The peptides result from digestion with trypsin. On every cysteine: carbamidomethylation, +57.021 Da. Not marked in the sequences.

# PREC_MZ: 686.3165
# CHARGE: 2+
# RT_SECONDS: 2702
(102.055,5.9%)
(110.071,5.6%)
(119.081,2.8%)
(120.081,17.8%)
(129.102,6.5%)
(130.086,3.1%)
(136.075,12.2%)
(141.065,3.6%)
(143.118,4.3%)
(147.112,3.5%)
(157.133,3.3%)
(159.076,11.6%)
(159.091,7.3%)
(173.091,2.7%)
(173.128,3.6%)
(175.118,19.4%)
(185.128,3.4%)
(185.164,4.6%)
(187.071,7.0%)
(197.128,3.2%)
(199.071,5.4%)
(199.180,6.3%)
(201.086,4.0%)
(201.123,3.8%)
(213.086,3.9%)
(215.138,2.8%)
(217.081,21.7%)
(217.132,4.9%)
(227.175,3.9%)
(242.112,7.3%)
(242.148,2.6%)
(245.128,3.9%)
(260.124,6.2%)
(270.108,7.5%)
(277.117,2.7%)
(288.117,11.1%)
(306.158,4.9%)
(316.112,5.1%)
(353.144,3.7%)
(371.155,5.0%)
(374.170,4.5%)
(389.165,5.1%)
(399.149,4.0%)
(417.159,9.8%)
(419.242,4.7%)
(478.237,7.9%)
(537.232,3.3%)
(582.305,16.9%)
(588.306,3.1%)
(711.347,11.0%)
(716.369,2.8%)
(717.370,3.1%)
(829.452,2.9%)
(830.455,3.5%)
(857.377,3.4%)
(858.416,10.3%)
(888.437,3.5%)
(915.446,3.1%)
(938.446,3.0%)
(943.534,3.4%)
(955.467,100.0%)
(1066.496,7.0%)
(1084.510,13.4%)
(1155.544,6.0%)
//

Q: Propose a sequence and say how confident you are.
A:
- TN(deam)AEPFEYLMR (confidence 0.99)

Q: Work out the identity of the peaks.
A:
102.06 → imm(E)
120.08 → imm(F)
136.08 → imm(Y)
159.08 → int. N(deam)A-CO
173.09 → int. AE-CO
175.12 → y1+
187.07 → int. N(deam)A
199.07 → b2-H2O+
201.09 → int. AE
217.08 → b2+
217.13 → int. PF-CO
245.13 → int. PF
260.12 → a3+
270.11 → b3-H2O+
277.12 → int. FE
288.12 → b3+
306.16 → y2+
316.11 → int. N(deam)AE
374.17 → int. EPF
389.17 → a4+
399.15 → b4-H2O+
417.16 → b4+
419.24 → y3+
478.24 → y7++
537.23 → int. PFEY
582.31 → y4+
711.35 → y5+
858.42 → y6+
938.45 → y7-NH3+
955.47 → y7+
1066.50 → y8-H2O+
1084.51 → y8+
1155.54 → y9+